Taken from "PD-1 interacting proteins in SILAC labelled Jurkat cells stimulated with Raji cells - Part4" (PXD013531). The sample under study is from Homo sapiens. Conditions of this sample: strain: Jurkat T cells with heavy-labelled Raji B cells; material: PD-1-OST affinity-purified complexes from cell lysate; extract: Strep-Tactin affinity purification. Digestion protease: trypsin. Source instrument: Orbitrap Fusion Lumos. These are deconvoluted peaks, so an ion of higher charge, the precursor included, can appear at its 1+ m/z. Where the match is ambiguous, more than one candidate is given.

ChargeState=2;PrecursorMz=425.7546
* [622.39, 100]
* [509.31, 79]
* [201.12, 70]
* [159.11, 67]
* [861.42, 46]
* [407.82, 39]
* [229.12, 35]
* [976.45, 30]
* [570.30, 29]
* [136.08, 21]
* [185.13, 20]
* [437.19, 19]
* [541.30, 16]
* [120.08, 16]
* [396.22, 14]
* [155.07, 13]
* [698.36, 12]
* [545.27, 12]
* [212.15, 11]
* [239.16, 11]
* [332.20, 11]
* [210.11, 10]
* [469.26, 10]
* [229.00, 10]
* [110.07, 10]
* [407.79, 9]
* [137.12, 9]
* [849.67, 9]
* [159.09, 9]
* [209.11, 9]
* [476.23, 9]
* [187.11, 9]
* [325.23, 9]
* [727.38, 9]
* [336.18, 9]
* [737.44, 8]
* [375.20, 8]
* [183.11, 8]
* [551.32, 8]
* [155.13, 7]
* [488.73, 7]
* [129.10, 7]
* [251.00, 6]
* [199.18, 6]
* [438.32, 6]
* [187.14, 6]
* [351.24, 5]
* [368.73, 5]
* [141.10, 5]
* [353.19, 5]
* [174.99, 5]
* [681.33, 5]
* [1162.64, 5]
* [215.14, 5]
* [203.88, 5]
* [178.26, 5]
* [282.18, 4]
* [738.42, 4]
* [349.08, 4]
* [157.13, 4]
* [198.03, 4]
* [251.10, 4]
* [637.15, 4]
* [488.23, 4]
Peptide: DLILNPR(+10.01)
Assignment confidence: 0.99
Modifications: a heavy SILAC label on R7 | Molecular formula: C31[13C]6H65N7[15N]4O11 | Precursor error: -0.1 ppm | Intensity explained: 34% | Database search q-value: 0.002 | From protein: Splicing factor 3B subunit 3 (SF3B3, Q15393) | Neutral mass: 849.495 Da
Fragment annotation: 185.13 [y1], 201.12 [a2], 229.12 [b2], 282.18 [y2], 396.22 [y3], 509.31 [y4], 551.32 [b5-H2O], 622.39 [y5]